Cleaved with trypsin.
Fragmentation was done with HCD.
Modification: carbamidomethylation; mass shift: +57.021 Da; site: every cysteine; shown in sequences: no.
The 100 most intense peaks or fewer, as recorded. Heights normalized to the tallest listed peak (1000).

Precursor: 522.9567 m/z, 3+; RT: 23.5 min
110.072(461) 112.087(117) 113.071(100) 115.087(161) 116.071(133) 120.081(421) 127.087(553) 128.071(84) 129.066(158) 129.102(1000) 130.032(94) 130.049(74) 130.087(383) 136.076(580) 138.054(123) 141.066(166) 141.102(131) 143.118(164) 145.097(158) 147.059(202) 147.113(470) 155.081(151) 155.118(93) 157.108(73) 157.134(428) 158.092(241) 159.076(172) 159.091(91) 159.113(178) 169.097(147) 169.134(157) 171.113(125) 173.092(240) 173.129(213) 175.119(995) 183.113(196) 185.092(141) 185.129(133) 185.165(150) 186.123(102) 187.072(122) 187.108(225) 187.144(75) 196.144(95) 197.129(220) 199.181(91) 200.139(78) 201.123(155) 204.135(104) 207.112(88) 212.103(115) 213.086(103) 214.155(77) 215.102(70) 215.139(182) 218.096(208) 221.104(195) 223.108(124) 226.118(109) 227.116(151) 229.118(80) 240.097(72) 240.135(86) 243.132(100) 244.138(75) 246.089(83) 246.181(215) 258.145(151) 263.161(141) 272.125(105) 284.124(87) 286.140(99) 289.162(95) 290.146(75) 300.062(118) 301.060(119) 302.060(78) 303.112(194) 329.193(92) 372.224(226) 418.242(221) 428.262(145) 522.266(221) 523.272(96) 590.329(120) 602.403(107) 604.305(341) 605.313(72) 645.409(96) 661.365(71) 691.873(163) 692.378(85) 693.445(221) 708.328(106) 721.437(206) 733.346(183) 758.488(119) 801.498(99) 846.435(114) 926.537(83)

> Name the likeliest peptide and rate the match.
ALSRPPVLEGEATAR (very strong)

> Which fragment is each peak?
112.087,imm. R-NH3
157.108,y1-H2O
157.134,a2
158.092,y1-NH3
175.119,y1
185.129,b2
263.161,b5++
329.193,y3-H2O
418.242,y4
428.262,b4
604.305,y6
605.313,y6 isotope
661.365,b13++
691.873,y13++
692.378,y13++ isotope
693.445,a7
721.437,b7
733.346,y7
846.435,y8

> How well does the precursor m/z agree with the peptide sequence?
-2.7 ppm, based on a calculated m/z of 522.9581.

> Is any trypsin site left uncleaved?
Zero.